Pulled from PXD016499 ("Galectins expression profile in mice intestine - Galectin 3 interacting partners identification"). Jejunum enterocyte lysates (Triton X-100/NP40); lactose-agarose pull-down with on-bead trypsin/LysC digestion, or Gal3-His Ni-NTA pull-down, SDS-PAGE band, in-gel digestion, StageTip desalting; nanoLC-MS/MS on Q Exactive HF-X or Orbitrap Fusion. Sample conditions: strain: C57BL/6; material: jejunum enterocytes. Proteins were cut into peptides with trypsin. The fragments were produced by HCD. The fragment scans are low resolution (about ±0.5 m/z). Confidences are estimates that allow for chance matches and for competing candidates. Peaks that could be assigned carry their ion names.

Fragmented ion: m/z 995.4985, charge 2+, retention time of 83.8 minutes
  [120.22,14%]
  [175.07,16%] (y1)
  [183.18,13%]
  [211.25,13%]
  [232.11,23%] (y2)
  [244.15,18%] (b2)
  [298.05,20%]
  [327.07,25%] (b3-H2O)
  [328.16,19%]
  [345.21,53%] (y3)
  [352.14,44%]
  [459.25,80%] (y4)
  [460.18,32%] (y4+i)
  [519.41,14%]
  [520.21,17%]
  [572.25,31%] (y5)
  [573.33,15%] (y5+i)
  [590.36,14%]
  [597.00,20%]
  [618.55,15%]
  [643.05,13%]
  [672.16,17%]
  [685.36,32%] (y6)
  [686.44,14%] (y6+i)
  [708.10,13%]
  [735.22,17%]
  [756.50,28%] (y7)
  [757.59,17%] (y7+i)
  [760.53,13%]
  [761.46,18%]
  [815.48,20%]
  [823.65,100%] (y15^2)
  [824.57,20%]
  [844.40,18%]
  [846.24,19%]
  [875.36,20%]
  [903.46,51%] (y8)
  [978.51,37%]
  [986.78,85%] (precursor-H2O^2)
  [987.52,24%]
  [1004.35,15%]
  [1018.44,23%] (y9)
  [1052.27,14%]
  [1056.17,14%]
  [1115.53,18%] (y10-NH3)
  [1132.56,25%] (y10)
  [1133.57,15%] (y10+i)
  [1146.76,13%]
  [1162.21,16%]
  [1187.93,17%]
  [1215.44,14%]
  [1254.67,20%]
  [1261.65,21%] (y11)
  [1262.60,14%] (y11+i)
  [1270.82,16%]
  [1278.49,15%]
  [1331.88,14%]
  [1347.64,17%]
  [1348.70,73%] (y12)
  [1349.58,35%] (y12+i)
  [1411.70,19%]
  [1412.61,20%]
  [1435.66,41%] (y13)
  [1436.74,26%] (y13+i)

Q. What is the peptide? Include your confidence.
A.
1. QDTPLSSENDFALINIGR - very strong, 99%

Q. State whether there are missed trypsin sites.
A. Count: 0.

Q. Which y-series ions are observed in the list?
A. y1, y2, y3, y4, y5, y6, y7, y8, y9, y10, y11, y12, y13 and y15.